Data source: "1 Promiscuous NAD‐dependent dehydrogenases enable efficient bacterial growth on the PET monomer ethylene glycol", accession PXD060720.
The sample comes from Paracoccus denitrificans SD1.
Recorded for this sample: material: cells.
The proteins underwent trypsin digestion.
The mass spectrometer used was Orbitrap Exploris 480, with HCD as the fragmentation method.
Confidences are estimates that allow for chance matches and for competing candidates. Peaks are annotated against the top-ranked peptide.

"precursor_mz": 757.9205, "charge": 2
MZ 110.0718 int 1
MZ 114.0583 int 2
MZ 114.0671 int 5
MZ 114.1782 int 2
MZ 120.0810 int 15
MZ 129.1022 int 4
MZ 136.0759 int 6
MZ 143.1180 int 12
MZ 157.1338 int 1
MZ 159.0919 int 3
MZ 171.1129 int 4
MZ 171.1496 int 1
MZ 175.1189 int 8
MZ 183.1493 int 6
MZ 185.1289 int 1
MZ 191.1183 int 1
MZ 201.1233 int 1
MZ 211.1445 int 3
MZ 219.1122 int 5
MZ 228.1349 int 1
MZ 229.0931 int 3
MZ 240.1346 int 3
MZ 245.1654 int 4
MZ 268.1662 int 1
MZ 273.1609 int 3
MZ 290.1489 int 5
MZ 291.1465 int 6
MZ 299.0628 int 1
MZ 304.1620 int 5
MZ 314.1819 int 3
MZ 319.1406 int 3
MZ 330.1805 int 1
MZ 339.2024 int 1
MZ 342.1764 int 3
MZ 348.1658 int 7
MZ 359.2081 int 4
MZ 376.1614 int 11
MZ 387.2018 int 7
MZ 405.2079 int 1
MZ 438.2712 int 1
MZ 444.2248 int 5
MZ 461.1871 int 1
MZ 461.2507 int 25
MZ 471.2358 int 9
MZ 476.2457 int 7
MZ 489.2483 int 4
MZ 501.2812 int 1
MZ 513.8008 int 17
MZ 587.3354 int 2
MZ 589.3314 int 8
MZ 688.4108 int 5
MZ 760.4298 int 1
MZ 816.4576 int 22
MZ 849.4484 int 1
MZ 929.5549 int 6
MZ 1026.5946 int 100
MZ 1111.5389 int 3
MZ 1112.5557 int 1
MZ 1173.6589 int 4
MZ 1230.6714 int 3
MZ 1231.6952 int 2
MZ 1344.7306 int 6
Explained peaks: imm F 120.0810 | a2 143.1180 | int. LA-CO 157.1338 | b2 171.1129 | y1 175.1189 | int. PL-CO 183.1493 | int. LA 185.1289 | int. PL 211.1445 | b3 228.1349 | int. PLG 268.1662 | y2 304.1620 | a5 314.1819 | int. GGGF 319.1406 | int. PLGA 339.2024 | b5 342.1764 | y3-H2O 387.2018 | y3 405.2079 | int. PLGAV 438.2712 | a6 461.2507 | b6-H2O 471.2358 | y4 476.2457 | b6 489.2483 | y10++ 513.8008 | y11++ 587.3354 | y5 589.3314 | y8 816.4576 | y10 1026.5946 | y11 1173.6589 | y12 1230.6714 | y14 1344.7306
Candidate peptides:
  GIGGGFPLGAVLATER - 99%
Monoisotopic mass: 1513.8253 Da | Error: +0.8 ppm | Matched intensity: 73% | Bonds covered: 11 of 15 | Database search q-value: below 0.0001 | Protein match: Acetylornithine aminotransferase (argD, A1B3N9) | Protein's organism: Paracoccus denitrificans | Measured neutral mass: 1513.826 Da